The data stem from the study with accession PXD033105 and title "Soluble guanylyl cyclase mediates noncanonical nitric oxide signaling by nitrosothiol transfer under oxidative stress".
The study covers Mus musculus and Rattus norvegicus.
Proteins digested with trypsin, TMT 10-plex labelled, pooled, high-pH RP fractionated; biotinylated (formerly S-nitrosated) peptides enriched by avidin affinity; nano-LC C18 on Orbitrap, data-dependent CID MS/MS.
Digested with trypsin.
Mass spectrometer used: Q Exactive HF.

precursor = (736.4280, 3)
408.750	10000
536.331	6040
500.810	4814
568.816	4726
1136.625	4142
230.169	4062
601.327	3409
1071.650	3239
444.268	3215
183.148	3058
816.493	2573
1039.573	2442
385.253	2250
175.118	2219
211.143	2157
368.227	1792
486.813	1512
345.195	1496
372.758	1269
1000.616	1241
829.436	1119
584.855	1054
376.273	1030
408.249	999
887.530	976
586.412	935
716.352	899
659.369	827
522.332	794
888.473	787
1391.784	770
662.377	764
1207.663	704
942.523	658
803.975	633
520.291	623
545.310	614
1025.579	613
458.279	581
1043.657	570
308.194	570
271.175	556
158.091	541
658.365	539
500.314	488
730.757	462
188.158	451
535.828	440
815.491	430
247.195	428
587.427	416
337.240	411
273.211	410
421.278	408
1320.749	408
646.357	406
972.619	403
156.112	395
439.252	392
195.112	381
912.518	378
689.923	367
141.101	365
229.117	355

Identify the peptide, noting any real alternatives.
{"(tmt)-K(tmt)NDALAPPLLDSEPLR": "near certain, 99%"}

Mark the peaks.
408.750 (b3(2+)) | 536.331 (b6(2+)) | 500.810 (b5(2+)) | 568.816 (y10(2+)) | 1136.625 (y10) | 230.169 (cleaved tag) | 601.327 (y5) | 1071.650 (b6) | 444.268 (b4(2+)) | 183.148 (int PL-CO) | 816.493 (b3) | 1039.573 (y9) | 385.253 (y3) | 175.118 (y1) | 211.143 (int PL) | 368.227 (y3-NH3) | 1000.616 (b5) | 829.436 (y7) | 584.855 (b7(2+)) | 887.530 (b4) | 716.352 (y6) | 1391.784 (y13) | 1207.663 (y11) | 942.523 (y8) | 803.975 (b11(2+)) | 520.291 (y9(2+)) | 1043.657 (a6) | 308.194 (int PPL) | 271.175 (y2-NH3) | 158.091 (y1-NH3) | 730.757 (p-NH3(3+)) | 587.427 (b1) | 421.278 (int PPLL) | 1320.749 (y12) | 972.619 (a5) | 439.252 (int PLLD) | 195.112 (int PP) | 689.923 (b9(2+)) | 229.117 (int LD)

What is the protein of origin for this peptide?
Alpha-1,6-mannosyl-glycoprotein 2-beta-N-acetylglucosaminyltransferase (Mgat2, Q09326, Rattus norvegicus), residues 33 to 48.

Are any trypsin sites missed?
The sequence shows 1: after K1.